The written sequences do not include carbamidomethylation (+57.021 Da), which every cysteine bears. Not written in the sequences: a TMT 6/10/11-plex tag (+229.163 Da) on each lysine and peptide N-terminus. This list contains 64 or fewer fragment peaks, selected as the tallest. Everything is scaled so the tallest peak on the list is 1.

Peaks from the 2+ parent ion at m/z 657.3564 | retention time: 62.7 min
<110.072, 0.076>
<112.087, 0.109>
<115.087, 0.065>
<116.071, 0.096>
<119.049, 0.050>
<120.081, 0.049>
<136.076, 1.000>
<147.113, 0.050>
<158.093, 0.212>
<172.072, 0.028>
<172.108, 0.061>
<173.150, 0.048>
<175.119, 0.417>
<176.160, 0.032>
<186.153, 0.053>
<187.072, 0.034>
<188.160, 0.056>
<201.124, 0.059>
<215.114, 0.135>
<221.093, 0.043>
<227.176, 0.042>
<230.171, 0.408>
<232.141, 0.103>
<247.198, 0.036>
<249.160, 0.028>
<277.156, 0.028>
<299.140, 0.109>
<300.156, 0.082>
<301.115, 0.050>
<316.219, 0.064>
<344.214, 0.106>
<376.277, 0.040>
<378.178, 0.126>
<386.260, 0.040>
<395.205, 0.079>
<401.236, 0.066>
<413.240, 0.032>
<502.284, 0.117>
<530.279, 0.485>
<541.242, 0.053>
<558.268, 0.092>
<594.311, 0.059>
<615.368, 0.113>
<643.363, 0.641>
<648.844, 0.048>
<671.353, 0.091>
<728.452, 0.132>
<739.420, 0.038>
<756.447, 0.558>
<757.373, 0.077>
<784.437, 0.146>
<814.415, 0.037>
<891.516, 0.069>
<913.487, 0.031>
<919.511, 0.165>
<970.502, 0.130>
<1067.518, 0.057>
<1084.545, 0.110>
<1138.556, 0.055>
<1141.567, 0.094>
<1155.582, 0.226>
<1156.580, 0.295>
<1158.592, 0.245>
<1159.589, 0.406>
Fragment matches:
ion	m/z
imm. R-NH3	112.087
imm. Y	136.076
y1-NH3	158.093
y1	175.119
int GE	187.072
y2-NH3	215.114
int YG	221.093
int LL	227.176
tag ion	230.171
y2	232.141
int LY-CO	249.160
int LY	277.156
int GEL	300.156
a1	316.219
b1	344.214
y3-NH3	378.178
y3	395.205
b2	401.236
int GELL	413.240
a3	502.284
b3	530.279
y4-NH3	541.242
y4	558.268
a4	615.368
b4	643.363
prec-NH3 2+	648.844
y5	671.353
a5	728.452
b5-NH3	739.420
b5	756.447
y6	784.437
a6	891.516
y7	913.487
b6	919.511
y8	970.502
Hits:
#1 NGELLYYGR (0.99)
Calculated mass: 1312.6978 Da | Precursor mass error: +0.3 ppm | Bond coverage: 8 of 8 | Stretches of unproven order: none

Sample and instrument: Species of origin: Drosophila melanogaster. Conditions of this sample: extract: iPOND streptavidin pull-down of EdU-labelled nascent chromatin; multiplexed conditions: EdU pulse and thymidine chase replicates. The protease here was trypsin. Fragmentation method: HCD.